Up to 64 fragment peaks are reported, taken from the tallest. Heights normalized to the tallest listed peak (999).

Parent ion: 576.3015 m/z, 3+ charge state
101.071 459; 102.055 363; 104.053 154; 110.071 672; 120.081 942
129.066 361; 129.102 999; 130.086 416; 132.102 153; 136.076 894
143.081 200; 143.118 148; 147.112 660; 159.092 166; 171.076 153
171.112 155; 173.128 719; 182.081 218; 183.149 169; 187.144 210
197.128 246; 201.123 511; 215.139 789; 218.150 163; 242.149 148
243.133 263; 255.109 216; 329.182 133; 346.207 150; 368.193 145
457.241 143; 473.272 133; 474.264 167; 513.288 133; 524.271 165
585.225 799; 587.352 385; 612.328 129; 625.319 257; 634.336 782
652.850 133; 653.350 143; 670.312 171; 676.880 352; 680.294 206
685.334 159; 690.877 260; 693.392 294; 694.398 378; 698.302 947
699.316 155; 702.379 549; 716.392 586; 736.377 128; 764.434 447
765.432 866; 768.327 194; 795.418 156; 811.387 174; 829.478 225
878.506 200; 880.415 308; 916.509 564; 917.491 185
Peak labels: 101.071 -> imm. Q; 102.055 -> imm. E; 110.071 -> imm. H; 129.102 -> y(1)-18; 130.086 -> y(1)-17; 147.112 -> y(1); 201.123 -> y(2)-17; 218.150 -> y(2); 329.182 -> y(3)-17; 346.207 -> y(3); 457.241 -> y(4)-17; 474.264 -> y(4); 585.225 -> b(6); 587.352 -> y(5); 670.312 -> a(7); 680.294 -> b(7)-18; 698.302 -> b(7); 716.392 -> y(6); 795.418 -> y(15)(2+); 811.387 -> b(8); 829.478 -> y(7); 880.415 -> b(9)-18; 916.509 -> y(8)
Peptide call: HSSTGDLLSLELQQAK
Est. probability: 0.99
Mods: none | Theoretical neutral mass: 1725.8897 Da | Bonds covered: 11 of 15 | Protein: Roquin-2 (RC3H2, Q9HBD1) | Taxon: Homo sapiens | Precursor neutral mass: 1725.883 Da | Stretches of unproven order: S2-D6

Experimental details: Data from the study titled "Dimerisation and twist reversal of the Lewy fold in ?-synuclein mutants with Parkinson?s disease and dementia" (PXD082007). In terms of species, the sample is from Homo sapiens. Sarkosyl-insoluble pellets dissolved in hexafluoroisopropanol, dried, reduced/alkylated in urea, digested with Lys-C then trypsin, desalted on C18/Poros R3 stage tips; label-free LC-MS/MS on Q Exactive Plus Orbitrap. Recorded for this sample: material: brain; extract: sarkosyl-insoluble fraction; method: label-free LC-MS/MS, Q Exactive Plus. The proteins were cleaved with trypsin. Precursors were fragmented using HCD.